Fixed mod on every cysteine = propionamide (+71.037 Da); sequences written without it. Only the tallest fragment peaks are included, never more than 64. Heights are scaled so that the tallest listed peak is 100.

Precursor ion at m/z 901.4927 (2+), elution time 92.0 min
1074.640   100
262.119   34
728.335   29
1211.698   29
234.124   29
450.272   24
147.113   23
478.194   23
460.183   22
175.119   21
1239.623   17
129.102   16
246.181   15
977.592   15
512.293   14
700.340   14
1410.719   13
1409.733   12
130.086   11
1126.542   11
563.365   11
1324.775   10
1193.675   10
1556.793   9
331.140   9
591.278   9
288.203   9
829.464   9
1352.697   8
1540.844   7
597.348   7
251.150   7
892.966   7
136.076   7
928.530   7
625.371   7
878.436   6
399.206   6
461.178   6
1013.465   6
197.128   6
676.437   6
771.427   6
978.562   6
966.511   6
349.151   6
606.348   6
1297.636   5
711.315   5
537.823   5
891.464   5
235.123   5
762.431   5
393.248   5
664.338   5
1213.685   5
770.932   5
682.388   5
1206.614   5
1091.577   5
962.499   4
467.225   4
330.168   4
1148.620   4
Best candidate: NFSEIHPGMLLIGFVK (prob. 0.99)
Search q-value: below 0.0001
Source protein: Protein RRP5 homolog (PDCD11, Q14690)
Order taken from the database: N1-F2, G8-M9
Matched peaks:
1074.640   100 "y_10"
262.119   34 "b_2"
728.335   29 "b_6"
1211.698   29 "y_11"
234.124   29 "a_2"
450.272   24 "y_4"
147.113   23 "y_1"
478.194   23 "b_4"
460.183   22 "b_4-18"
175.119   21 "?"
1239.623   17 "b_11"
129.102   16 "y_1-18"
246.181   15 "y_2"
977.592   15 "y_9"
512.293   14 "internal-PGMLL"
700.340   14 "a_6"
1410.719   13 "?"
1409.733   12 "b_13"
130.086   11 "y_1-17"
1126.542   11 "b_10"
563.365   11 "?"
1324.775   10 "y_12"
1193.675   10 "?"
1556.793   9 "b_14"
331.140   9 "b_3-18"
591.278   9 "b_5"
288.203   9 "?"
829.464   9 "?"
1352.697   8 "b_12"
1540.844   7 "y_14"
597.348   7 "?"
251.150   7 "internal-IH"
892.966   7 "prec-17^2"
136.076   7 "?"
928.530   7 "?"
625.371   7 "internal-PGMLLI"
878.436   6 "?"
399.206   6 "internal-PGML"
461.178   6 "?"
1013.465   6 "b_9"
197.128   6 "?"
676.437   6 "y_6"
771.427   6 "y_14^2 iso1"
978.562   6 "?"
966.511   6 "?"
349.151   6 "b_3"
606.348   6 "y_11^2"
1297.636   5 "?"
711.315   5 "b_6-17"
537.823   5 "y_10^2"
891.464   5 "?"
235.123   5 "?"
762.431   5 "?"
393.248   5 "y_3"
664.338   5 "?"
1213.685   5 "?"
770.932   5 "y_14^2"
682.388   5 "?"
1206.614   5 "?"
1091.577   5 "?"
962.499   4 "?"
467.225   4 "internal-SEIH"
330.168   4 "internal-SEI"
1148.620   4 "?"

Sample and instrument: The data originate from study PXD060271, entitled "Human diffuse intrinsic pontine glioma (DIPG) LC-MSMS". organism=Homo sapiens. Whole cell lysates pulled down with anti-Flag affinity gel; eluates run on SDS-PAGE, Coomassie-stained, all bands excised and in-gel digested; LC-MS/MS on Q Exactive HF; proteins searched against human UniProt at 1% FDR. Digestion of the proteins employed trypsin. The instrument was Q Exactive HF, and the fragmentation method was HCD.